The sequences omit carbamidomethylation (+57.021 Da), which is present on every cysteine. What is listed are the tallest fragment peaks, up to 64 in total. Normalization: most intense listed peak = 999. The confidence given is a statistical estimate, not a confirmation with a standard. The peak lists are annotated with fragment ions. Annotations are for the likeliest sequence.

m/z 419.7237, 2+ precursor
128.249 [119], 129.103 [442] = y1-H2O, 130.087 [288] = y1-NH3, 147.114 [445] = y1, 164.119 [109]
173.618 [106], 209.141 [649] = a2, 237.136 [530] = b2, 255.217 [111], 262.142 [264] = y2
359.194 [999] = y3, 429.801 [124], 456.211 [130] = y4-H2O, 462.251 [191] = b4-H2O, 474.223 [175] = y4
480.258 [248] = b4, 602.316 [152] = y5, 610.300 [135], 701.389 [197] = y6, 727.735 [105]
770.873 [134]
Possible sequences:
1. HVKDPDK [99%]
Mods: none
Calculated mass: 837.4345 Da
Error: -1.9 ppm
Cleavages seen: 6 of 6
From protein: Unconventional myosin-Va isoform X1 (LOC113499869, A0A7E5W6V9)
Protein positions: 740-746
Measured neutral mass: 837.433 Da

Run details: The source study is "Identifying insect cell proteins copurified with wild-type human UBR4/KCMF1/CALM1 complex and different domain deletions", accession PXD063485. Biological source: Trichoplusia ni. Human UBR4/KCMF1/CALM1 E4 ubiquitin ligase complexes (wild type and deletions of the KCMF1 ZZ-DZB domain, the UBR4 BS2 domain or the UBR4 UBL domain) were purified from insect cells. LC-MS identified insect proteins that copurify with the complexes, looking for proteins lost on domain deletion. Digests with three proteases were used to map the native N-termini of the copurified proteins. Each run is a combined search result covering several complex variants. The sample: strain: High Five cells; material: purified recombinant human UBR4/KCMF1/CALM1 complex with copurified insect proteins; extract: HisTrap affinity and size-exclusion purification. Proteolysis was carried out with trypsin. Measured on Orbitrap Exploris 480 (HCD).